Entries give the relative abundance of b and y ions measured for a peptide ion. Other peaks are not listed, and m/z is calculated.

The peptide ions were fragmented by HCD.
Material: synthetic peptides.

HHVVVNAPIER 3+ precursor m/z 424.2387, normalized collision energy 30
757.4104,4% b_7
699.3784,22% y_6
686.3733,18% b_6
585.3355,18% y_5
572.3303,24% b_5
514.2984,100% y_4
473.2619,46% b_4
417.2456,29% y_3
379.2088,6% b_7++
374.1935,23% b_3
343.6903,20% b_6++
304.1616,12% y_2
293.1714,2% y_5++
286.6688,6% b_5++
275.1251,25% b_2
257.6528,40% y_4++
237.1346,9% b_4++
175.1190,13% y_1

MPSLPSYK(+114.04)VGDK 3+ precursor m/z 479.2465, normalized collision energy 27
1207.6317,3% y_10
1120.5997,4% y_9
1018.5026,2% b_8
1007.5156,45% y_8
910.4629,9% y_7
823.4308,69% y_6
776.3647,6% b_7
660.3675,35% y_5
652.8459,100% y_11++
645.3134,5% b_11++
613.3014,21% b_6
604.3195,5% y_10++
560.8035,13% y_9++
559.2892,1% b_9++
526.2694,13% b_5
509.7549,6% b_8++
504.2614,68% y_8++
455.7351,1% y_7++
429.2166,25% b_4
418.2296,87% y_4
412.2191,56% y_6++
330.6874,11% y_5++
319.1612,50% y_3
316.1326,7% b_3
262.1397,9% y_2
229.1005,8% b_2
209.6185,2% y_4++
147.1128,14% y_1

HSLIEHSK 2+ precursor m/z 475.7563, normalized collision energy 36
813.4465,29% y_7
804.3999,3% b_7
726.4145,12% y_6
717.3679,4% b_6
613.3304,10% y_5
580.3090,62% b_5
500.2463,15% y_4
451.2664,19% b_4
402.7036,8% b_7++
371.2037,45% y_3
359.1876,18% b_6++
338.1823,23% b_3
234.1448,77% y_2
225.0982,100% b_2
147.1128,32% y_1

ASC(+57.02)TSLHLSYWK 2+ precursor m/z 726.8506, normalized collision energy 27
1306.5885,30% b_11
1294.6249,13% y_10
1134.5942,58% y_9
1120.5092,25% b_10
1033.5465,50% y_8
957.4459,21% b_9
946.5145,33% y_7
870.4138,30% b_8
833.4304,71% y_6
757.3298,32% b_7
696.3715,41% y_5
691.3321,67% y_11++
647.8161,100% y_10++
583.2875,63% y_4
567.8007,13% y_9++
517.2769,4% y_8++
496.2554,19% y_3
333.1921,45% y_2
319.1071,10% b_3
159.0764,10% b_2
147.1128,43% y_1

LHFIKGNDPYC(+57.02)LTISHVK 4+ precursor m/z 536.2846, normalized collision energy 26
1185.6051,2% b_10
957.5186,7% y_8
925.4890,5% b_8
880.4454,1% b_15++
816.4141,4% y_14++
797.4880,28% y_7
780.3874,10% b_13++
752.3666,3% y_13++
729.8635,24% b_12++
723.8559,2% y_12++
684.4039,100% y_6
677.0156,9% y_17+++
673.3215,68% b_11++
666.8345,2% y_11++
666.0085,3% b_17+++
632.9857,7% b_16+++
631.3293,30% y_16+++
609.3210,19% y_10++
593.3062,70% b_10++
583.3562,77% y_5
582.3065,4% y_15+++
544.6119,2% y_14+++
520.5940,33% b_13+++
511.7745,18% b_9++
511.3027,8% b_4
486.9115,2% b_12+++
482.9064,3% y_12+++
479.2629,6% y_8++
470.2722,54% y_4
463.2481,17% b_8++
449.2168,12% b_11+++
406.5497,2% y_10+++
399.2476,6% y_7++
398.2187,11% b_3
395.8732,1% b_10+++
383.2401,5% y_3
342.7056,21% y_6++
292.1818,8% y_5++
251.1503,40% b_2
246.1812,6% y_2
235.6397,3% y_4++
147.1128,12% y_1

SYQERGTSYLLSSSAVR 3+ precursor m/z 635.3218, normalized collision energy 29
1185.5535,29% b_10
1072.4694,37% b_9
909.4061,11% b_8
832.4887,11% y_8
827.4314,18% y_15++
763.4021,5% y_14++
719.4046,61% y_7
606.3206,100% y_6
593.2804,5% b_10++
536.7383,5% b_9++
519.2885,29% y_5
432.2565,11% y_4
345.2245,5% y_3
251.1026,5% b_2
175.1190,16% y_1

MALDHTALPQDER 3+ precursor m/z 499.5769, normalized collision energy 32
1181.5546,2% y_10
1066.5276,2% y_9
929.4687,21% y_8
853.4236,11% b_8
828.4210,31% y_7
757.3839,15% y_6
740.3396,22% b_7
683.3415,20% y_12++
669.3025,5% b_6
647.8229,10% y_11++
644.2998,100% y_5
591.2809,12% y_10++
568.2548,4% b_5
547.2471,16% y_4
533.7675,10% y_9++
419.1885,11% y_3
379.1956,1% y_6++
370.6734,4% b_7++
335.1549,4% b_6++
322.6536,43% y_5++
316.1689,1% b_3
304.1616,50% y_2
203.0849,13% b_2
175.1190,10% y_1

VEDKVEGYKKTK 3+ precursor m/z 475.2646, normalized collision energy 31
952.5462,12% y_8
853.4778,16% y_7
724.4352,12% y_6
700.3512,4% b_6
667.4138,3% y_5
662.8590,100% y_11++
639.3405,3% b_11++
598.3377,94% y_10++
588.8166,5% b_10++
571.3086,2% b_5
540.8242,23% y_9++
504.3504,7% y_4
476.7767,10% y_8++
472.2402,9% b_4
427.2425,2% y_7++
376.2554,8% y_3
362.7213,11% y_6++
344.1452,3% b_3
248.1605,11% y_2
229.1183,25% b_2
147.1128,7% y_1

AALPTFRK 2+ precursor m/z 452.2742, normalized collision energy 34
832.5040,2% y_7
761.4669,7% y_6
648.3828,100% y_5
551.3300,21% y_4
450.2823,7% y_3
381.2371,3% y_6++
324.6950,36% y_5++
303.2139,1% y_2
256.1656,2% b_3
147.1128,6% y_1
143.0815,12% b_2

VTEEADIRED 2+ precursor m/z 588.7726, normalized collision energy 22
1077.4695,11% y_9
976.4218,55% y_8
914.4578,6% b_8
847.3792,33% y_7
758.3567,5% b_7
718.3366,32% y_6
647.2995,24% y_5
645.2726,7% b_6
539.2384,28% y_9++
532.2725,20% y_4
530.2457,12% b_5
522.2538,9% b_9++
488.7145,21% y_8++
459.2086,13% b_4
419.1885,29% y_3
359.6719,3% y_6++
330.1660,6% b_3
263.0874,6% y_2
201.1234,100% b_2
134.0448,12% y_1

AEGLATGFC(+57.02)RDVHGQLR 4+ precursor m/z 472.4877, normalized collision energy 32
824.4373,4% y_7
815.4175,2% y_14++
758.8755,100% y_13++
723.3569,81% y_12++
709.4104,7% y_6
672.8331,67% y_11++
644.3224,11% y_10++
610.3420,13% y_5
600.2988,5% b_7
570.7882,10% y_9++
562.9546,9% y_15+++
543.9474,3% y_14+++
506.2528,28% y_13+++
490.7729,3% y_8++
482.5737,24% y_12+++
473.2831,63% y_4
448.8912,7% y_11+++
442.2296,1% b_5
416.2616,2% y_3
355.2088,28% y_6++
305.6746,28% y_5++
288.2030,2% y_2
258.1085,14% b_3
201.0870,31% b_2
175.1190,17% y_1

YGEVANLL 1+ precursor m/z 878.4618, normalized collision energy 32
747.3672,29% b_7
634.2831,15% b_6
520.2402,14% b_5
449.2031,26% b_4
350.1347,100% b_3
245.1860,16% y_2
221.0921,34% b_2

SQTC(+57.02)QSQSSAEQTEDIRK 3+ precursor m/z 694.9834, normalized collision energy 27
1478.7081,3% y_13
1391.6761,2% y_12
1263.6176,5% y_11
1176.5854,3% y_10
1089.5535,4% y_9
1018.5164,6% y_8
934.4261,100% y_16++
889.4738,8% y_7
883.9023,41% y_15++
803.8870,21% y_14++
761.4152,10% y_6
739.8577,29% y_13++
696.3417,7% y_12++
692.2668,2% b_6
660.3675,5% y_5
632.3124,11% y_11++
605.2348,3% b_5
588.7964,7% y_10++
531.3250,4% y_4
509.7618,3% y_8++
477.1762,3% b_4
416.2980,8% y_3
381.2112,2% y_6++
317.1456,9% b_3
303.2139,4% y_2
216.0979,52% b_2
147.1128,2% y_1

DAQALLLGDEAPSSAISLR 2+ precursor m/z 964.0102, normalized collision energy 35
1541.8534,1% y_15
1428.7693,13% y_14
1315.6852,32% y_13
1202.6012,76% y_12
1145.5797,15% y_11
1030.5527,26% y_10
901.5101,33% y_9
830.4730,59% y_8
782.4407,1% b_8
733.4203,3% y_7
725.4192,6% b_7
646.3882,3% y_6
612.3351,34% b_6
559.3562,5% y_5
499.2511,64% b_5
488.3191,6% y_4
386.1670,100% b_4
375.2350,21% y_3
315.1299,48% b_3
288.2030,7% y_2
187.0713,11% b_2
175.1190,24% y_1